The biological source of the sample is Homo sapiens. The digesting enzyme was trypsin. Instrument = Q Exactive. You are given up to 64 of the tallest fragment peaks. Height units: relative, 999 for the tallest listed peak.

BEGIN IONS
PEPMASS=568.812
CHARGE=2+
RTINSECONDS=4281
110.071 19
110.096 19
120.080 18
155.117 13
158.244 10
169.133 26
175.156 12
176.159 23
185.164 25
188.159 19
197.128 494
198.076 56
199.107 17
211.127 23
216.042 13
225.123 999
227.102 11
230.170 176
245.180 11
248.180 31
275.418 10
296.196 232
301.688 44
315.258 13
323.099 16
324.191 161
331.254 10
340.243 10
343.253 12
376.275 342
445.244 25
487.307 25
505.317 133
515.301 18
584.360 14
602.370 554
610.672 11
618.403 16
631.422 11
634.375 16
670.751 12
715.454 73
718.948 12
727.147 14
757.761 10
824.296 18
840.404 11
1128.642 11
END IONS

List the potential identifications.
[+42.0106]-S[+79.9663]LVIPEK[+229.1629] - 0.99

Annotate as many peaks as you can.
b2-H3PO4 (225.123), y3 (602.370), y1 (376.275), cleaved tag (230.170), b3-H3PO4 (324.191), y2 (505.317), y4 (715.454), y2-H2O (487.307), internal PE-CO (199.107), b2 (323.099), y3-H2O (584.360), internal PE (227.102)

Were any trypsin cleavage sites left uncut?
Zero missed sites.

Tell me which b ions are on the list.
b2.

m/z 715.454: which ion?
The peak at m/z 715.454 is assigned to y4, which represents the last 4 residues (IPEK), charge 1+.

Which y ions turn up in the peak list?
y1, y2, y3 and y4.